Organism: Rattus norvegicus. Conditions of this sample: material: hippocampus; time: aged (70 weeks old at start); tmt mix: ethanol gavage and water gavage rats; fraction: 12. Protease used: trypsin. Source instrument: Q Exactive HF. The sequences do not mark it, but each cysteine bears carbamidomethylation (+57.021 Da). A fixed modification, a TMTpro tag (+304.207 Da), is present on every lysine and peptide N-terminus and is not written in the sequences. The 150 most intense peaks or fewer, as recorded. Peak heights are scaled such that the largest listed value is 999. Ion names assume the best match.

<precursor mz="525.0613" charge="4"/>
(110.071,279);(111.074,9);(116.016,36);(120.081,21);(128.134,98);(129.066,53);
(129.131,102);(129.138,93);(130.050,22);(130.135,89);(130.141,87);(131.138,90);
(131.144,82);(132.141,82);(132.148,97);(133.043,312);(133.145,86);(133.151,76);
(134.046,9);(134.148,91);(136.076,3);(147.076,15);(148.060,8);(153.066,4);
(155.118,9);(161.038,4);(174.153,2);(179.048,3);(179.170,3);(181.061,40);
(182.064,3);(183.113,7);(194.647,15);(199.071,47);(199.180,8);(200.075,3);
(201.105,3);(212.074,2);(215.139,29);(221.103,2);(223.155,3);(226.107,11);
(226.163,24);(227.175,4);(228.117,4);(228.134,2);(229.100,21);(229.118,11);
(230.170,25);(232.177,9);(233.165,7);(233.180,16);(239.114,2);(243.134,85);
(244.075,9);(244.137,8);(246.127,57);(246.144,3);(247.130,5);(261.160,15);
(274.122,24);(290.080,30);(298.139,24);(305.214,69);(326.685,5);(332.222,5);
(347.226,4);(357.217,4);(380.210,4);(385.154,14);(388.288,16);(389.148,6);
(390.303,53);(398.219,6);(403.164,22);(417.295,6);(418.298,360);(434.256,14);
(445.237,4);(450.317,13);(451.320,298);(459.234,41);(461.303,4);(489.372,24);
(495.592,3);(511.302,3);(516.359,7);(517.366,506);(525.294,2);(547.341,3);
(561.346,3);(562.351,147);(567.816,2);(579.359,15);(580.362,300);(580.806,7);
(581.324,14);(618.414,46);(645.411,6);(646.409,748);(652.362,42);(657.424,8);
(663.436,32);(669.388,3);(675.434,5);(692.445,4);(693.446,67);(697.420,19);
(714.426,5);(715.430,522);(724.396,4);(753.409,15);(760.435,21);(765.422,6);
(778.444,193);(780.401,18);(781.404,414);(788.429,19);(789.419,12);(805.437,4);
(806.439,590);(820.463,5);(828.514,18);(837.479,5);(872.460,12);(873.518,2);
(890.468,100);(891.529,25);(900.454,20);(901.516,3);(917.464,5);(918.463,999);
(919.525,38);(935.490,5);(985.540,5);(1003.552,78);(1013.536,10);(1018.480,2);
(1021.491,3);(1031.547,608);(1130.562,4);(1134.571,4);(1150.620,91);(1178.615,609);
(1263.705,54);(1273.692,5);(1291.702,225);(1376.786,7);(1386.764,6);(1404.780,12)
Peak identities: 110.071 [imm. H], 111.074 [imm. H isotope], 120.081 [imm. F], 128.134 [reporter], 129.131 [reporter], 129.138 [reporter], 130.135 [reporter], 130.141 [reporter], 131.138 [reporter], 131.144 [reporter], 132.141 [reporter], 132.148 [reporter], 133.145 [reporter], 133.151 [reporter], 134.148 [reporter], 199.180 [internal-LL-CO], 215.139 [internal-LE-CO], 226.163 [y1^2+], 227.175 [internal-LL], 233.165 [internal-IF-CO], 243.134 [internal-LE], 244.137 [internal-LE isotope], 261.160 [internal-IF], 305.214 [whole tag], 347.226 [y3^2+], 398.219 [internal-HIF], 434.256 [b1], 451.320 [y1], 511.302 [internal-HIFL], 562.351 [y2-H2O], 580.362 [y2], 580.806 [b7-H2O^2+], 581.324 [b2], 652.362 [b3], 675.434 [y3-H2O], 693.446 [y3], 714.426 [y9-H2O^2+], 753.409 [a4], 781.404 [b4], 890.468 [a5], 900.454 [b5-H2O], 918.463 [b5], 1003.552 [a6], 1013.536 [b6-H2O], 1031.547 [b6], 1150.620 [a7], 1178.615 [b7], 1263.705 [a8], 1273.692 [b8-H2O], 1291.702 [b8], 1376.786 [a9], 1386.764 [b9-H2O], 1404.780 [b9]
Assignment: EFAEHIFLLLEK [0.99]
Modifications: only the fixed ones; Elemental formula: C88[13C]14H159N17[15N]4O25; Calculated monoisotopic mass: 2096.2167 Da; Matched intensity: 57%; Bond coverage: 11 of 11; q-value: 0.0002; From protein: N-acylneuraminate cytidylyltransferase (Cmas, P69060); Protein positions: 414-425; Taxon: Rattus norvegicus; Precursor neutral mass: 2096.216 Da; Order not fixed by the main ion series: none